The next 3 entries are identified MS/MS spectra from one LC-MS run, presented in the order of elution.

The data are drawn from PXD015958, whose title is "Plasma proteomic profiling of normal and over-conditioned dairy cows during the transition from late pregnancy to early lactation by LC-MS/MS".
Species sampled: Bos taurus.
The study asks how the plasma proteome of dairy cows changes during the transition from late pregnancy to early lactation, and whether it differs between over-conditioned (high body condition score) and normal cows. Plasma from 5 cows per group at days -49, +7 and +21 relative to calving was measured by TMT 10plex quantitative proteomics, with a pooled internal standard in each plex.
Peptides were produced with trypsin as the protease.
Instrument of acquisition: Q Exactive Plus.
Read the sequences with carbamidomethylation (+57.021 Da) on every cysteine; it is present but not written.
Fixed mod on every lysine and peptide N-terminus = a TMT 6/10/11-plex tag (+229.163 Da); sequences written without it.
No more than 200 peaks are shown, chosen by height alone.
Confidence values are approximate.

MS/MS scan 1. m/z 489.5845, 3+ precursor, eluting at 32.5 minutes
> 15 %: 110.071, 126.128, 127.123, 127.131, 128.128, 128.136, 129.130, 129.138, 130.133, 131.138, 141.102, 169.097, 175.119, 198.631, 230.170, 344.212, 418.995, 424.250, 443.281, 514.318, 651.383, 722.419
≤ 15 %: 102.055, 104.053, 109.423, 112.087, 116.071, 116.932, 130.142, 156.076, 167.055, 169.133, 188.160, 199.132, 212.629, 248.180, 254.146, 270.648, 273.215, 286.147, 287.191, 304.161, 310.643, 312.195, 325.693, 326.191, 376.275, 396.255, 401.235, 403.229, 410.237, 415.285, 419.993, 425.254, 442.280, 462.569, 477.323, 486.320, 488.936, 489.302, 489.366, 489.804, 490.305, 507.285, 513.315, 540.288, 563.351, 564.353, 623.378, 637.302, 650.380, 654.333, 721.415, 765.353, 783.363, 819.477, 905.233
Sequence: GHM[Oxidation]LENHVER (confidence 99%)
PTMs: oxidation on M3
Elemental formula: C58[13C]4H100N19[15N]O19S
Calculated mass: 1465.7299 Da
Precursor mass error: +1.2 ppm
Explained intensity: 50%
Cleavages seen: 8 of 9
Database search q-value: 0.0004
Observed mass: 1465.732 Da
Fragment assignments:
175.119  y1
304.161  y2
403.229  y3
540.288  y4
270.648  y4^2+
654.333  y5
287.191  b1
424.250  b2
212.629  b2^2+
286.147  b3^2+
637.302  y5-NH3
507.285  b3-CH4SO
396.255  a2
102.055  imm. E
104.053  imm. M
110.071  imm. H
112.087  imm. R-NH3
230.170  tag ion
126.128  tag reporter
127.123  tag reporter
127.131  tag reporter
128.128  tag reporter
128.136  tag reporter
129.130  tag reporter
129.138  tag reporter
130.133  tag reporter
130.142  tag reporter
131.138  tag reporter
425.254  b2 isotope

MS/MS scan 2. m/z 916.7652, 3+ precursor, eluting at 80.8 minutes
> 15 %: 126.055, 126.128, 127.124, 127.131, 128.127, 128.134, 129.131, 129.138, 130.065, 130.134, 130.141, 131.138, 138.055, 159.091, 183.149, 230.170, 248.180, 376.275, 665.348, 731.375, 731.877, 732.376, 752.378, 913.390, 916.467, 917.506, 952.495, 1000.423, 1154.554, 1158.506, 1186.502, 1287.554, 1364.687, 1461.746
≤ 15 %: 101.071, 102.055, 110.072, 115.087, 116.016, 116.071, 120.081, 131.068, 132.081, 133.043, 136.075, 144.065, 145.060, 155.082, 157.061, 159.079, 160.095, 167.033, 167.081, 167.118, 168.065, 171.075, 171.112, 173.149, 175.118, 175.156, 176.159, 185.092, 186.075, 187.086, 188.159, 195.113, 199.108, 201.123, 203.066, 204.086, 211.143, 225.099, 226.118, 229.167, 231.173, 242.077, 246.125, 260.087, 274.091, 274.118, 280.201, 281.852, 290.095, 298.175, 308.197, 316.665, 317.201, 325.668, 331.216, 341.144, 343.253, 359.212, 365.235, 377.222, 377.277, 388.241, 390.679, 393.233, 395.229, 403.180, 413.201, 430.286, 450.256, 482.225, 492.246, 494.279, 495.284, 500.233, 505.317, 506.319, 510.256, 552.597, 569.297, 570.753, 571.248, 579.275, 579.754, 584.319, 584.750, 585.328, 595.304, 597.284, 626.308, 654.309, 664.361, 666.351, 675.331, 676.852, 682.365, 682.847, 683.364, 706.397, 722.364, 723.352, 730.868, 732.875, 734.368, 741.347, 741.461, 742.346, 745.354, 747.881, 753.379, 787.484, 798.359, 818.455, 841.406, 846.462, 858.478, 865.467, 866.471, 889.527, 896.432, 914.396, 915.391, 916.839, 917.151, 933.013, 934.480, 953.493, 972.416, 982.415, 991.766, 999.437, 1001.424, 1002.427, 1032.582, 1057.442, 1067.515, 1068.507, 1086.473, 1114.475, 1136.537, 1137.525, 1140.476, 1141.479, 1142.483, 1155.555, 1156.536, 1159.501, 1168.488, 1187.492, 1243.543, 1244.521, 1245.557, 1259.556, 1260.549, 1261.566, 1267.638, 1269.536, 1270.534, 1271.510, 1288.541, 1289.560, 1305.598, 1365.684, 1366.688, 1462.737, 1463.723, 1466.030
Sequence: YTCSGDSWTPPISDSLSCEK (confidence 99%)
PTMs: only the fixed ones
Elemental formula: C112[13C]8H184N26[15N]2O41S2
Calculated mass: 2747.2824 Da
Precursor mass error: -3.1 ppm
Explained intensity: 72%
Cleavages seen: 19 of 19
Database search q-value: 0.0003
Observed mass: 2747.274 Da
Fragment assignments:
376.275  y1
505.317  y2
665.348  y3
752.378  y4
865.467  y5
952.495  y6
1067.515  y7
1154.554  y8
1267.638  y9
1364.687  y10
682.847  y10^2+
1461.746  y11
731.375  y11^2+
393.233  b1
494.279  b2
654.309  b3
741.347  b4
798.359  b5
913.390  b6
1000.423  b7
1186.502  b8
1287.554  b9
734.368  y4-H2O
934.480  y6-H2O
1136.537  y8-H2O
1137.525  y8-NH3
722.364  y11-H2O^2+
982.415  b7-H2O
1168.488  b8-H2O
1269.536  b9-H2O
365.235  a1
1158.506  a8
1259.556  a9
145.060  int. SG
167.118  int. PP-CO
171.112  int. TP-CO
183.149  int. PI-CO
195.113  int. PP
199.108  int. TP
201.123  int. IS
203.066  int. DS
211.143  int. PI
242.077  int. SGD-H2O
246.125  int. SW-CO
260.087  int. SGD
274.118  int. SW
298.175  int. PIS
308.197  int. PPI
395.229  int. PPIS
403.180  int. ISDS
413.201  int. PISD
500.233  int. PISDS
510.256  int. PPISD
597.284  int. PPISDS
102.055  imm. E
133.043  imm. C(cam)
136.075  imm. Y
159.091  imm. W
230.170  tag ion
126.128  tag reporter
127.124  tag reporter
127.131  tag reporter
128.127  tag reporter
128.134  tag reporter
129.131  tag reporter
129.138  tag reporter
130.134  tag reporter
130.141  tag reporter
131.138  tag reporter
160.095  imm. W isotope
231.173  tag ion isotope
377.277  y1 isotope
495.284  b2 isotope
506.319  y2 isotope
666.351  y3 isotope
731.877  y11^2+ isotope
732.376  y11^2+ 2nd isotope
732.875  y11^2+ 3rd isotope
742.346  b4 isotope
753.379  y4 isotope
866.471  y5 isotope
914.396  b6 isotope
953.493  y6 isotope
1001.424  b7 isotope
1002.427  b7 2nd isotope
1155.555  y8 isotope
1159.501  a8 isotope
1260.549  a9 isotope
1270.534  b9-H2O isotope
1365.684  y10 isotope
1366.688  y10 2nd isotope

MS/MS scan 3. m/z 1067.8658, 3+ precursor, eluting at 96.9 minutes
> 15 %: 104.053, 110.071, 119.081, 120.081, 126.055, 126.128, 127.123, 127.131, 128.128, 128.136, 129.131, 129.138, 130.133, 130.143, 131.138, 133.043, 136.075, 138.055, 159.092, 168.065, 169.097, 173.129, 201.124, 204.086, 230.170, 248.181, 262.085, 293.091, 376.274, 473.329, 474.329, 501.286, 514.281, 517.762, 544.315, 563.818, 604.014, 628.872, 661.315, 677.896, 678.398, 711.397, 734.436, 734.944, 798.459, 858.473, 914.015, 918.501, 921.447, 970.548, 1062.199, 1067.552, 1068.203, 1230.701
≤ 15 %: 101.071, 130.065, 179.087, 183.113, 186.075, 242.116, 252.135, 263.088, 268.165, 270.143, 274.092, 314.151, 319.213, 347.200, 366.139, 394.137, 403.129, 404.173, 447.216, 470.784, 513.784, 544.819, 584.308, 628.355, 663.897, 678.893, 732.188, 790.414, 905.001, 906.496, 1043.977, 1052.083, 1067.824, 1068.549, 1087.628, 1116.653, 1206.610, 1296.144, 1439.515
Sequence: GVDCPYLATYMDWHFVVESQTPK (confidence 90%)
PTMs: only the fixed ones
Elemental formula: C141[13C]8H219N31[15N]2O41S2
Calculated mass: 3200.5717 Da
Precursor mass error: +1.2 ppm
Explained intensity: 45%
Cleavages seen: 8 of 22
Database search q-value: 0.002
Observed mass: 3200.576 Da
Fragment assignments:
376.274  y1
473.329  y2
918.501  y6
1116.653  y8
501.286  b3
661.315  b4
921.447  b6
1206.610  b9
1062.199  prec-NH3^3+
101.071  imm. Q
104.053  imm. M
110.071  imm. H
120.081  imm. F
133.043  imm. C(cam)
136.075  imm. Y
159.092  imm. W
230.170  tag ion
126.128  tag reporter
127.123  tag reporter
127.131  tag reporter
128.128  tag reporter
128.136  tag reporter
129.131  tag reporter
129.138  tag reporter
130.133  tag reporter
130.143  tag reporter
131.138  tag reporter
474.329  y2 isotope